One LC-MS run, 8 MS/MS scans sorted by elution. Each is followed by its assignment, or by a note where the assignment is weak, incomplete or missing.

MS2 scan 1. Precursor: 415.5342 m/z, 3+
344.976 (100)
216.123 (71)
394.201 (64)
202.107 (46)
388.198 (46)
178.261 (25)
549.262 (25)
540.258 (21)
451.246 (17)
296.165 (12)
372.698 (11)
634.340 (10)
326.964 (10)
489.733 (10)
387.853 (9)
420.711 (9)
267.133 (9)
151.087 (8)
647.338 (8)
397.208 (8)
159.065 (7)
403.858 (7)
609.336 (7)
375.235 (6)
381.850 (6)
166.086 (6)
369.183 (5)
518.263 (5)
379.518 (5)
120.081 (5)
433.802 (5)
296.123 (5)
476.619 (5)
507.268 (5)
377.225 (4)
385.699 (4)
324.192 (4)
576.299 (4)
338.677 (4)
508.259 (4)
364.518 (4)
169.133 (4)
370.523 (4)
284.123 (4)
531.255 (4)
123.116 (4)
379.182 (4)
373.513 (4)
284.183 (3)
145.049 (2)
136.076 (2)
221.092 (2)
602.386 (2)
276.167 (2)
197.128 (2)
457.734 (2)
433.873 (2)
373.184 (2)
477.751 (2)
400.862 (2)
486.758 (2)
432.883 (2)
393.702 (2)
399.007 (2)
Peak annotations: no assignments
Rank 1: unassigned

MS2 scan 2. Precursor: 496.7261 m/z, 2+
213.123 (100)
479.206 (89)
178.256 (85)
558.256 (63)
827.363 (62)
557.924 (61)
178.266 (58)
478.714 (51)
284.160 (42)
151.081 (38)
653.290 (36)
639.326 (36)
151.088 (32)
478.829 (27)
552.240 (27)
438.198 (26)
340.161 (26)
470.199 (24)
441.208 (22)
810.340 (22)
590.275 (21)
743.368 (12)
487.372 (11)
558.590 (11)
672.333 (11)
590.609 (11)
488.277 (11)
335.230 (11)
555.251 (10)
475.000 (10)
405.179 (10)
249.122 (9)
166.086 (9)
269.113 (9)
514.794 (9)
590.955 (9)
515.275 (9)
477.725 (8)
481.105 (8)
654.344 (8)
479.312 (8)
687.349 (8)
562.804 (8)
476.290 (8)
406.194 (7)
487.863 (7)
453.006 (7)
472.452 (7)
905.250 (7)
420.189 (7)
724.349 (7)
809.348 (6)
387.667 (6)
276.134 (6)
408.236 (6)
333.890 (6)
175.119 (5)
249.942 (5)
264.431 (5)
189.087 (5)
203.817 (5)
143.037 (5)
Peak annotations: 166.086 -> y1, 276.134 -> y2-H2O, 340.161 -> b4, 420.189 -> y4-H2O, 438.198 -> y4, 441.208 -> b5, 552.240 -> y5, 555.251 -> b6, 653.290 -> y6, 809.348 -> b9-H2O, 810.340 -> b9-NH3, 827.363 -> b9
Rank 1: AGPNTNGSQF
Confidence: good, 90%
Alternatives: -
Elemental formula: C41H61N13O16; Theoretical neutral mass: 991.4359 Da

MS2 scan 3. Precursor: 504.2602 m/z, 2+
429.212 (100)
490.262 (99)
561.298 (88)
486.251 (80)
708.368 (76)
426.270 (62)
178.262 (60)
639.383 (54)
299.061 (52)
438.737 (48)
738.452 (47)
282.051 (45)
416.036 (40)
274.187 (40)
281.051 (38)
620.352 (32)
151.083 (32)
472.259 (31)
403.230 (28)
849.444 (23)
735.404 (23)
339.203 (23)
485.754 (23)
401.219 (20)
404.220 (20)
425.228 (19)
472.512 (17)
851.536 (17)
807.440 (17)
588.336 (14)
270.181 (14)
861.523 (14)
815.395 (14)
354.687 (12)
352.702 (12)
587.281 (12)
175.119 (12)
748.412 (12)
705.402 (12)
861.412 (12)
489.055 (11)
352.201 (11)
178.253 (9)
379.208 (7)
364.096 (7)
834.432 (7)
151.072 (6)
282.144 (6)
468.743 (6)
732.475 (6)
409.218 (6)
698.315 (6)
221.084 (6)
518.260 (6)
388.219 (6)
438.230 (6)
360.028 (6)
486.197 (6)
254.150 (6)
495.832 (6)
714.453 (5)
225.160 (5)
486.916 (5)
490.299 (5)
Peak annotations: 175.119 -> y1, 274.187 -> y2, 282.144 -> b3-H2O, 354.687 -> y6++, 403.230 -> y3, 404.220 -> y7++, 429.212 -> b4-H2O, 490.262 -> y4, 518.260 -> b5, 561.298 -> y5, 587.281 -> b6-H2O, 708.368 -> y6, 807.440 -> y7, 815.395 -> b8-H2O
Rank 1: EAVFASEVR
Confidence: firm, 99%
Alternatives: -
Elemental formula: C44H70N12O15; Theoretical neutral mass: 1006.5084 Da
Likely interfering peptide: GVIVHIIEK (2+, m/z 504.31): 270.181 -> b3, 639.383 -> y5, 732.475 -> b7, 738.452 -> y6, 851.536 -> y7, 861.523 -> b8

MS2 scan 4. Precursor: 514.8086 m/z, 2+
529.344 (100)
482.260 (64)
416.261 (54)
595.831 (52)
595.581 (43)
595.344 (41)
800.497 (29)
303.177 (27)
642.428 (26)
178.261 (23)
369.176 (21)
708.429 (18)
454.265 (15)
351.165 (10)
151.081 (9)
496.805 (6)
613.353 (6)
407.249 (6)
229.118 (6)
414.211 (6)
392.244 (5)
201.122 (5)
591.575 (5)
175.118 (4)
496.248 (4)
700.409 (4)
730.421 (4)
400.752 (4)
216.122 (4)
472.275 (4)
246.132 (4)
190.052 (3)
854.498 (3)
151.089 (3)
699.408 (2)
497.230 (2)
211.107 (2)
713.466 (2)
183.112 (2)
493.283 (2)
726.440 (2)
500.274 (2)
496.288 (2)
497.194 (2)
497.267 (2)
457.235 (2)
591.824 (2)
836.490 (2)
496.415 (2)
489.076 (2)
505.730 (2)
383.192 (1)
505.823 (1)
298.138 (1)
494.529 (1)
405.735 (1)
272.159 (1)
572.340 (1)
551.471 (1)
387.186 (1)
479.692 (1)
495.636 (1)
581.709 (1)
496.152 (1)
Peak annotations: 175.118 -> y1, 201.122 -> a2, 211.107 -> b2-H2O, 229.118 -> b2, 272.159 -> int SAI, 298.138 -> b3-H2O, 303.177 -> y2, 369.176 -> b4-H2O, 387.186 -> b4, 392.244 -> y7-NH3++, 400.752 -> y7++, 416.261 -> y3, 472.275 -> a5, 482.260 -> b5-H2O, 500.274 -> b5, 529.344 -> y4, 595.344 -> b6-H2O, 613.353 -> b6, 642.428 -> y5, 708.429 -> b7-H2O, 713.466 -> y6, 726.440 -> b7, 800.497 -> y7, 836.490 -> b8-H2O, 854.498 -> b8
Rank 1: EVSAIIIQR
Confidence: firm, 99%
Alternatives: -
Elemental formula: C45H81N13O14; Theoretical neutral mass: 1027.6026 Da

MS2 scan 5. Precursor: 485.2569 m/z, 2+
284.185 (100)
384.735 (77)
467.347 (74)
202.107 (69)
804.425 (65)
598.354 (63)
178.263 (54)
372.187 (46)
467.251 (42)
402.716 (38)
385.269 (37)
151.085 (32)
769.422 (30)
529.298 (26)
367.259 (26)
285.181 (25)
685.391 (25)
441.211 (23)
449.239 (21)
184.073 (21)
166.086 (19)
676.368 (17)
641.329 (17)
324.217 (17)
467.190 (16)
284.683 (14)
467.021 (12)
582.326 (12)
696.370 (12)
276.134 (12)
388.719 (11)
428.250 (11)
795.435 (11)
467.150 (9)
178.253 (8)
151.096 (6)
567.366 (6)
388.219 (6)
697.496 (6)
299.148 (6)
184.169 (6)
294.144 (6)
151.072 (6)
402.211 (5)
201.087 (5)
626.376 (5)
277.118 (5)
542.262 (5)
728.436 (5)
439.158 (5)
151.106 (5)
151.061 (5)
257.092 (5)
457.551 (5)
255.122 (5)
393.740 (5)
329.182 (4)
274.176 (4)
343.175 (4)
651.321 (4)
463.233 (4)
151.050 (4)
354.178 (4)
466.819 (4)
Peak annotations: 166.086 -> y1, 201.087 -> b2, 276.134 -> y2-H2O, 277.118 -> y2-NH3, 294.144 -> y2, 329.182 -> b3, 402.716 -> b7++, 428.250 -> b4, 441.211 -> y3, 529.298 -> b5, 542.262 -> y4, 641.329 -> y5, 676.368 -> b6, 769.422 -> y6, 804.425 -> b7
Rank 1: AEKVTFQF
Confidence: firm, 99%
Alternatives: -
Elemental formula: C46H68N10O13; Theoretical neutral mass: 968.4967 Da
Likely interfering peptide: ATAQPLNVGV (2+, m/z 485.27): 274.176 -> y3, 372.187 -> b4, 388.219 -> y4, 582.326 -> b6, 598.354 -> y6, 696.370 -> b7, 795.435 -> b8

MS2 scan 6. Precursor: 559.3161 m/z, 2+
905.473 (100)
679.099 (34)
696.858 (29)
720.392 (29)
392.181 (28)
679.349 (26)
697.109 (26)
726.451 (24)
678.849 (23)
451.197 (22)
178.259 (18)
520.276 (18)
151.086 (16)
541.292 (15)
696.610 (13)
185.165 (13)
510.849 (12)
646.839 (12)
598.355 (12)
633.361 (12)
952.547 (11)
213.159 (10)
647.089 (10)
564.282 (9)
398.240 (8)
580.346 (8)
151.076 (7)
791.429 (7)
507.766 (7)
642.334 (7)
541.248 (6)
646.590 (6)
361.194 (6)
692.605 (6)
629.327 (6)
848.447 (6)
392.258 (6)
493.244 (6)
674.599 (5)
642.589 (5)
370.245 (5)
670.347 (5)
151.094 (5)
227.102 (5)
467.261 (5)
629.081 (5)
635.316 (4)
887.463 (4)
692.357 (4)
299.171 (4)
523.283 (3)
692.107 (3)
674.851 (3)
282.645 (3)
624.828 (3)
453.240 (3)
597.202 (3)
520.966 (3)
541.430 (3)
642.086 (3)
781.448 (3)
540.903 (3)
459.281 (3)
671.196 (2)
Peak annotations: 185.165 -> a2, 213.159 -> b2, 227.102 -> int PE, 370.245 -> a5, 392.181 -> y3, 398.240 -> b5, 453.240 -> y9++, 467.261 -> b6-H2O, 520.276 -> y4, 580.346 -> b7-H2O, 598.355 -> b7, 633.361 -> y5, 720.392 -> y6, 726.451 -> b8, 791.429 -> y7, 848.447 -> y8, 887.463 -> y9-H2O, 905.473 -> y9, 952.547 -> b10
Rank 1: LVGGASLKPEF
Confidence: firm, 99%
Alternatives: -
Elemental formula: C52H84N12O15; Theoretical neutral mass: 1116.6179 Da

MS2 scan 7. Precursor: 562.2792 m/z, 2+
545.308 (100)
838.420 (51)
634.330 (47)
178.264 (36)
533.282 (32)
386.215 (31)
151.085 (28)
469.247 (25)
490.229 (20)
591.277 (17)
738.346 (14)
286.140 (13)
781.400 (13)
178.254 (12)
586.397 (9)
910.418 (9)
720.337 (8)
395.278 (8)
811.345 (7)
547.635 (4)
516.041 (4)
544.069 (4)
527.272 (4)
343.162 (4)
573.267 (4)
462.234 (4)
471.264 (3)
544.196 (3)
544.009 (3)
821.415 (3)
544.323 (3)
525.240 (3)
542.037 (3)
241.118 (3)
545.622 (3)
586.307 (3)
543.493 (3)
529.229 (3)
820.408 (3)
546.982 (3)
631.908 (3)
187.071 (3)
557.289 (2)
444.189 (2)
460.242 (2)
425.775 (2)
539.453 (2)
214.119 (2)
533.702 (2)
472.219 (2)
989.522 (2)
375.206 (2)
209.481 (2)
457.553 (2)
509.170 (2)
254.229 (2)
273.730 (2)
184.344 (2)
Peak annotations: 187.071 -> b2, 286.140 -> b3, 343.162 -> b4, 386.215 -> y3, 460.242 -> y8-H2O++, 462.234 -> a5, 469.247 -> y8++, 472.219 -> b5-H2O, 490.229 -> b5, 533.282 -> y4, 573.267 -> b6-H2O, 591.277 -> b6, 634.330 -> y5, 720.337 -> b7-H2O, 738.346 -> b7, 781.400 -> y6, 820.408 -> y7-H2O, 838.420 -> y7
Rank 1: DAVGFTFPNR
Confidence: firm, 99%
Alternatives: -
Elemental formula: C51H74N14O15; Theoretical neutral mass: 1122.5458 Da

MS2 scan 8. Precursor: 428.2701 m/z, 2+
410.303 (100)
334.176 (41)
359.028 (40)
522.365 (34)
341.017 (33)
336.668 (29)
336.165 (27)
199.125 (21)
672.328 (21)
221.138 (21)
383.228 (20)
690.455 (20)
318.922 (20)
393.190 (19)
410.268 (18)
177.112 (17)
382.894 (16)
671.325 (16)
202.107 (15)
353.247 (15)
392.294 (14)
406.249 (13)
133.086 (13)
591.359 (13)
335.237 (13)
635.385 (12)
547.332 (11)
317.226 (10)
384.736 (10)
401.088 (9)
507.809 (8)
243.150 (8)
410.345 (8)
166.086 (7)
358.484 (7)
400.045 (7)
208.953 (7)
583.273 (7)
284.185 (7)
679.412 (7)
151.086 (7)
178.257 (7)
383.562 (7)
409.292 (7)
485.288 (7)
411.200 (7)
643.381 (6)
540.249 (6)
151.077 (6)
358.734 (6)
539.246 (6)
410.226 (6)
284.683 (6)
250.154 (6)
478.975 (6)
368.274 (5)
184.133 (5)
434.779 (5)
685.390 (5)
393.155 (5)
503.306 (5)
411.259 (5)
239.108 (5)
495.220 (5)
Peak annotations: no assignments
Rank 1: unknown

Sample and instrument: Sample source (organism): Homo sapiens. Sample conditions: material: brain tumor tissue; clinical group: medulloblastoma; extract: HLA class I immunoprecipitation (W6/32). These peptides were analyzed without prior protease digestion. MS2 spectra: CID, acquired on Orbitrap Fusion Lumos.